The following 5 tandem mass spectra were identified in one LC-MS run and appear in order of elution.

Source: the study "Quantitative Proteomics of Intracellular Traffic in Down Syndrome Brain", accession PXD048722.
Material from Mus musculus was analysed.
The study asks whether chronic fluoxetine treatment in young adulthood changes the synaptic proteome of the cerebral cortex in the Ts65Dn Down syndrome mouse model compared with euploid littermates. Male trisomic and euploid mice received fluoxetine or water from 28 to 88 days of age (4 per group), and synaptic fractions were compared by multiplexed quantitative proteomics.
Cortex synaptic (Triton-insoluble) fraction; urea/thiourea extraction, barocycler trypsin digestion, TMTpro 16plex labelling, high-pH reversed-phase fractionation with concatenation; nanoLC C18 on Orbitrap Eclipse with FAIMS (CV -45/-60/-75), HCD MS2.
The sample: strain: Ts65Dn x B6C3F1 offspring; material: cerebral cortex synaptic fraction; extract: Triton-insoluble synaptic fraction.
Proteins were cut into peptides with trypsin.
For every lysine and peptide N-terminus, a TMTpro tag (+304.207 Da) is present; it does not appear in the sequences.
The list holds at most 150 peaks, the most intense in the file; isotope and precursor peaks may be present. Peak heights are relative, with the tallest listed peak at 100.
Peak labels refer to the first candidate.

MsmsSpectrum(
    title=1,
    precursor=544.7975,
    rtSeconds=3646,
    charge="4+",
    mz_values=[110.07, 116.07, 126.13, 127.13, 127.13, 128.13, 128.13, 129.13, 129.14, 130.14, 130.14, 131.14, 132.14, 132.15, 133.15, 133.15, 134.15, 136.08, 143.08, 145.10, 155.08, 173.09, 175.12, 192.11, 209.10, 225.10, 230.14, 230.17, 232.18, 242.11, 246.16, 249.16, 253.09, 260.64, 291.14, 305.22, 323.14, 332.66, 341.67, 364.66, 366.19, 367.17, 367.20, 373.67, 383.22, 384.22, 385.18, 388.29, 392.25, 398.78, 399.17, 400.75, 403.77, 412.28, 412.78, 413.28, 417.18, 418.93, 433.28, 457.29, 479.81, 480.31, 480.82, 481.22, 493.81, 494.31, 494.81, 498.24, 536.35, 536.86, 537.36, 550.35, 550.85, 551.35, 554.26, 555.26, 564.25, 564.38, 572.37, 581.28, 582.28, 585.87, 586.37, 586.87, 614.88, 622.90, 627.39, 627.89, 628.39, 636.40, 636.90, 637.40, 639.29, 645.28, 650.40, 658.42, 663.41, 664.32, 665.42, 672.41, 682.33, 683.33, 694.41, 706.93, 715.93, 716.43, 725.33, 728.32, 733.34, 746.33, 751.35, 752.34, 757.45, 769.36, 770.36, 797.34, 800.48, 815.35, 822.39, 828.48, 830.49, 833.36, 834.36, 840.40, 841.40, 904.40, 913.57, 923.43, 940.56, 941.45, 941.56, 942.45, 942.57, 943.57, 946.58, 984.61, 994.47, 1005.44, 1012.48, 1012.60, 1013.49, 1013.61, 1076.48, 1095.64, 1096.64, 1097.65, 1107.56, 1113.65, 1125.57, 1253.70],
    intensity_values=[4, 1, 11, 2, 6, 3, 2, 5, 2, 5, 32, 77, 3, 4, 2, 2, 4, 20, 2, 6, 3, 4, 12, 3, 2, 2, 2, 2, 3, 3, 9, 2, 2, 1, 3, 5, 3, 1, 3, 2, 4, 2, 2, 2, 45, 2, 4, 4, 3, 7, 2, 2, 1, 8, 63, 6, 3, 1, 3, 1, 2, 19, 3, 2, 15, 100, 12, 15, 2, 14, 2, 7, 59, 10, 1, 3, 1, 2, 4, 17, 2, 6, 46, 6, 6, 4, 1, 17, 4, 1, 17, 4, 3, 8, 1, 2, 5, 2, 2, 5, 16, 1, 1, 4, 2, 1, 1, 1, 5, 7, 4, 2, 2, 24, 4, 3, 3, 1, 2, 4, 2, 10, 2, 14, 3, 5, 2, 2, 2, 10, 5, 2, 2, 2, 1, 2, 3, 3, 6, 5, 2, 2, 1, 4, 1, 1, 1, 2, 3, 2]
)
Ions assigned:
175.12  y1 +R
246.16  y2 +A
383.22  y3 +H
192.11  y3++
498.24  y4 +D
645.28  y5 +M(+15.99)
323.14  y5++
746.33  y6 +T
373.67  y6++
833.36  y7 +S
417.18  y7++
904.40  y8 +A
1005.44  y9 +T
1076.48  y10 +A
392.25  b1 +S
412.78  b2++ +K
494.31  b3++ +Y
550.85  b4++ +L
586.37  b5++ +A
636.90  b6++ +T
672.41  b7++ +A
715.93  b8++ +S
366.19  y3-NH3
481.22  y4-NH3
581.28  y5-CH4SO
291.14  y5-CH4SO++
682.33  y6-CH4SO
728.32  y6-H2O
341.67  y6-CH4SO++
364.66  y6-H2O++
769.36  y7-CH4SO
815.35  y7-H2O
385.18  y7-CH4SO++
840.40  y8-CH4SO
941.45  y9-CH4SO
1012.48  y10-CH4SO
1125.57  y11-CH4SO
403.77  b2-H2O++
627.89  b6-H2O++
663.41  b7-H2O++
706.93  b8-H2O++
757.45  b9-H2O++
145.10  internal AT-CO
155.08  internal AT-H2O
173.09  internal AT
209.10  internal HA
225.10  internal DH-CO
253.09  internal DH
110.07  Imm-H
136.08  Imm-Y
305.22  whole tag
126.13  tag reporter
127.13  tag reporter
127.13  tag reporter
128.13  tag reporter
128.13  tag reporter
129.13  tag reporter
129.14  tag reporter
130.14  tag reporter
130.14  tag reporter
131.14  tag reporter
132.14  tag reporter
132.15  tag reporter
133.15  tag reporter
133.15  tag reporter
134.15  tag reporter
384.22  y3 13C
413.28  b2++ 13C
494.81  b3++ 13C
551.35  b4++ 13C
582.28  y5-CH4SO 13C
586.87  b5++ 13C
628.39  b6-H2O++ 13C
637.40  b6++ 13C
683.33  y6-CH4SO 13C
716.43  b8++ 13C
770.36  y7-CH4SO 13C
834.36  y7 13C
841.40  y8-CH4SO 13C
942.45  y9-CH4SO 13C
1013.49  y10-CH4SO 13C
Putative peptide: SKYLATASTM(+15.99)DHAR
Assignment confidence: 0.99
Bonds covered: 13 of 13 | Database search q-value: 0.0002 | Species: Mus musculus

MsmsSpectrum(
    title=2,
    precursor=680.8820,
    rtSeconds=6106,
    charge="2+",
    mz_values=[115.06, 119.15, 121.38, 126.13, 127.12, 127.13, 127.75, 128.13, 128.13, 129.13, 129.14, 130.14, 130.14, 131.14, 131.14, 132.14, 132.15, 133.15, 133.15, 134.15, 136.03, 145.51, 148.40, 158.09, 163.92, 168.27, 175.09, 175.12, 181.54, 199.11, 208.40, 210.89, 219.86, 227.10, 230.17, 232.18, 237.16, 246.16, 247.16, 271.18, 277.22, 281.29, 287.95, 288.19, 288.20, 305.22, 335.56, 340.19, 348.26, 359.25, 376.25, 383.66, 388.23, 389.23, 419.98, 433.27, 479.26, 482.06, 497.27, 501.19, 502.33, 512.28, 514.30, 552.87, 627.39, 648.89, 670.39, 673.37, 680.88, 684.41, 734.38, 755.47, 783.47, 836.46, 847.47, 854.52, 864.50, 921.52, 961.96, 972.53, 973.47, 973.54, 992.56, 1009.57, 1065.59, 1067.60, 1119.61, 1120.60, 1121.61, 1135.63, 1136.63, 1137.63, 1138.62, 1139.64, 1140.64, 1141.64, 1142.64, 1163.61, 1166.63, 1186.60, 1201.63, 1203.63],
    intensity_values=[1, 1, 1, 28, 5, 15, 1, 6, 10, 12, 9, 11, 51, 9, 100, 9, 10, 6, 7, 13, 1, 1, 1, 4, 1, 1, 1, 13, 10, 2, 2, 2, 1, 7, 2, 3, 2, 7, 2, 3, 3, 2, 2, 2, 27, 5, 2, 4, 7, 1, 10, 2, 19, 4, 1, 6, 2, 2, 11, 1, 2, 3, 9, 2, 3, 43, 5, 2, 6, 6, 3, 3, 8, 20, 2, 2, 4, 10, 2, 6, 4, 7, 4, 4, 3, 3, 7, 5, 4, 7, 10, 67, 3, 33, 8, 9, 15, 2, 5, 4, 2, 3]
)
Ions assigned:
175.12  y1 +R
288.20  y2 +I
514.30  y4 +PE
627.39  y5 +L
684.41  y6 +G
376.25  b1 +A
433.27  b2 +G
734.38  b5 +PM(+15.99)G
847.47  b6 +L
158.09  y1-NH3
271.18  y2-NH3
497.27  y4-NH3
864.50  y8-CH4SO
921.52  y9-CH4SO
670.39  b5-CH4SO
783.47  b6-CH4SO
1009.57  b8-CH4SO
348.26  a1
502.33  a3
648.89  p-CH4SO++
680.88  p++
340.19  internal LPE
305.22  whole tag
126.13  tag reporter
127.12  tag reporter
127.13  tag reporter
128.13  tag reporter
128.13  tag reporter
129.13  tag reporter
129.14  tag reporter
130.14  tag reporter
130.14  tag reporter
131.14  tag reporter
131.14  tag reporter
132.14  tag reporter
132.15  tag reporter
133.15  tag reporter
133.15  tag reporter
134.15  tag reporter
Putative peptide: AGPM(+15.99)GLPEIR
Assignment confidence: 0.99
Bonds covered: 7 of 9 | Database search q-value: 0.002 | Species: Mus musculus

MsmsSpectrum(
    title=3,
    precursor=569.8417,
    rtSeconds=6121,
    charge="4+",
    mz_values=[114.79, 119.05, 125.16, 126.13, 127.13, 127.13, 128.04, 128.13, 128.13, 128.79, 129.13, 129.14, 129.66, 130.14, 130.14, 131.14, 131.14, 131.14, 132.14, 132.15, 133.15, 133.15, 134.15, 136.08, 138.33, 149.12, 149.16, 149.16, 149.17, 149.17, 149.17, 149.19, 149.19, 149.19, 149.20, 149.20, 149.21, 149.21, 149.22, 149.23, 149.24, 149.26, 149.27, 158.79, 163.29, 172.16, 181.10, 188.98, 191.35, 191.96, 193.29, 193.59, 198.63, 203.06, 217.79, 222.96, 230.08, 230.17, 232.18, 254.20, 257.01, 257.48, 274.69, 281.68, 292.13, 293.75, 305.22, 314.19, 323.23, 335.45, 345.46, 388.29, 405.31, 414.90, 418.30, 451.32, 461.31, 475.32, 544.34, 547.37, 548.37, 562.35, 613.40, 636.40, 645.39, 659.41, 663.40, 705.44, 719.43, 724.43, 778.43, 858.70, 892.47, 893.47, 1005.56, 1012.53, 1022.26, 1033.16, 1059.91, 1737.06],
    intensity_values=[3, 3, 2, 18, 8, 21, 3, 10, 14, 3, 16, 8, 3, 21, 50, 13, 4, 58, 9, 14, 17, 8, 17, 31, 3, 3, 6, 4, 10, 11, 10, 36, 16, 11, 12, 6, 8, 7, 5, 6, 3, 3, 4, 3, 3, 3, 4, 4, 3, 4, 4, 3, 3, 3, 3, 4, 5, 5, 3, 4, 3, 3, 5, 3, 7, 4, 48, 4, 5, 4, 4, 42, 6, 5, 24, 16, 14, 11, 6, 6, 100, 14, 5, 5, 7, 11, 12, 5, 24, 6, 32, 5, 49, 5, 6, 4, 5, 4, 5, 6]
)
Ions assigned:
451.32  y1 +K
548.37  y2 +P
274.69  y2++
636.40  y5++ +KYQ
418.30  b1 +I
475.32  b2 +G
562.35  b3 +S
663.40  b4 +T
778.43  b5 +D
892.47  b6 +N
1005.56  b7 +I
719.43  b8++ +K
659.41  y3-NH3
544.34  b3-H2O
645.39  b4-H2O
230.08  internal DN
292.13  internal YQ
724.43  internal KYQ
136.08  Imm-Y
305.22  whole tag
126.13  tag reporter
127.13  tag reporter
127.13  tag reporter
128.13  tag reporter
128.13  tag reporter
129.13  tag reporter
129.14  tag reporter
130.14  tag reporter
130.14  tag reporter
131.14  tag reporter
131.14  tag reporter
131.14  tag reporter
132.14  tag reporter
132.15  tag reporter
133.15  tag reporter
133.15  tag reporter
134.15  tag reporter
893.47  b6 13C
Putative peptide: IGSTDNIKYQPK
Assignment confidence: 0.99
Bonds covered: 10 of 11 | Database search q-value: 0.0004 | Species: Mus musculus

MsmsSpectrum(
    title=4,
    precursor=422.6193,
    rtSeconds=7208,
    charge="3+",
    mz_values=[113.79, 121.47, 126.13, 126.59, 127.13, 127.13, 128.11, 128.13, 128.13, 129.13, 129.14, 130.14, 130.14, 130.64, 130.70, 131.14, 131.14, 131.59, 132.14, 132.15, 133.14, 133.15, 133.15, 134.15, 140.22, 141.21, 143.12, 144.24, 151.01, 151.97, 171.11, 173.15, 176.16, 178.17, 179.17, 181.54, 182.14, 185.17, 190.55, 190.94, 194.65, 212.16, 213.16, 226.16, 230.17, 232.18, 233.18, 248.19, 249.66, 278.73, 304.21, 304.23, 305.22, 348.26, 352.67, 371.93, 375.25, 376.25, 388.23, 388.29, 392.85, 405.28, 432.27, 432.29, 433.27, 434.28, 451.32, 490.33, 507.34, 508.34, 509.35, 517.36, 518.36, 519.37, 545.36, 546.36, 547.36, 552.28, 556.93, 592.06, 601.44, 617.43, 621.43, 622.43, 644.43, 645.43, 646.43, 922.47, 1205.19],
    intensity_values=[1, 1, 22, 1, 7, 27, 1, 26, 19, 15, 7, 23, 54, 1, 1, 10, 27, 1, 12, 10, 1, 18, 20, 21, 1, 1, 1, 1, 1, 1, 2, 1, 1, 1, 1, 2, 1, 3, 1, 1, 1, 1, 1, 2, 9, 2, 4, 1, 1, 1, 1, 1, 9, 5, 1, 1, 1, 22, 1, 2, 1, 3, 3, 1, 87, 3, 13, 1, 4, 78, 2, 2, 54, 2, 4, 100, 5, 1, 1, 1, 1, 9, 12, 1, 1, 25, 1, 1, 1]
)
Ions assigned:
451.32  y1 +K
226.16  y1++
508.34  y2 +G
621.43  y3 +I
376.25  b1 +A
433.27  b2 +G
546.36  b3 +L
645.43  b4 +V
490.33  y2-H2O
348.26  a1
405.28  a2
518.36  a3
617.43  a4
143.12  internal GL-CO
171.11  internal GL
185.17  internal LV-CO
213.16  internal LV
305.22  whole tag
126.13  tag reporter
127.13  tag reporter
127.13  tag reporter
128.13  tag reporter
128.13  tag reporter
129.13  tag reporter
129.14  tag reporter
130.14  tag reporter
130.14  tag reporter
131.14  tag reporter
131.14  tag reporter
132.14  tag reporter
132.15  tag reporter
133.14  tag reporter
133.15  tag reporter
133.15  tag reporter
134.15  tag reporter
434.28  b2 13C
509.35  y2 13C
519.37  a3 13C
547.36  b3 13C
622.43  y3 13C
646.43  b4 13C
Putative peptide: AGLVIGK
Assignment confidence: 0.99
Bonds covered: 6 of 6 | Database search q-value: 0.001

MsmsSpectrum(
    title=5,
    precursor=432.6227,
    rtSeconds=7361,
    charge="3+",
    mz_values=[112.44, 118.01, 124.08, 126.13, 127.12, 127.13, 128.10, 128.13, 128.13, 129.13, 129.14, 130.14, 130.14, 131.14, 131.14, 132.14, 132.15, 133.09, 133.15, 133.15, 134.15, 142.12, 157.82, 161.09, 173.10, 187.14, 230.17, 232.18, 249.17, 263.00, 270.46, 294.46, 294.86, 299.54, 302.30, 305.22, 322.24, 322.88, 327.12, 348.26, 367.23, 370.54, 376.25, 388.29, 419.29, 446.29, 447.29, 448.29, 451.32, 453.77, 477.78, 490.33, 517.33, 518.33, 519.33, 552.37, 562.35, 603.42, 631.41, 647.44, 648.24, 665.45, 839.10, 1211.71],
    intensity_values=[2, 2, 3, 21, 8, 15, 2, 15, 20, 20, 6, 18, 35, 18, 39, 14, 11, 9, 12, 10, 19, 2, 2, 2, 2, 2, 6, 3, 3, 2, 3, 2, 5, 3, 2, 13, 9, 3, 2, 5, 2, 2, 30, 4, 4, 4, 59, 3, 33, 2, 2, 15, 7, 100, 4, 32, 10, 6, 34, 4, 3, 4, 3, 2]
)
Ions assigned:
451.32  y1 +K
552.37  y2 +T
665.45  y3 +L
376.25  b1 +A
447.29  b2 +A
518.33  b3 +A
631.41  b4 +L
647.44  y3-H2O
348.26  a1
419.29  a2
490.33  a3
603.42  a4
305.22  whole tag
126.13  tag reporter
127.12  tag reporter
127.13  tag reporter
128.13  tag reporter
128.13  tag reporter
129.13  tag reporter
129.14  tag reporter
130.14  tag reporter
130.14  tag reporter
131.14  tag reporter
131.14  tag reporter
132.14  tag reporter
132.15  tag reporter
133.15  tag reporter
133.15  tag reporter
134.15  tag reporter
448.29  b2 13C
519.33  b3 13C
Putative peptide: AAALLTK
Assignment confidence: 0.99
Bonds covered: 6 of 6 | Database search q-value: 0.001 | Species: Mus musculus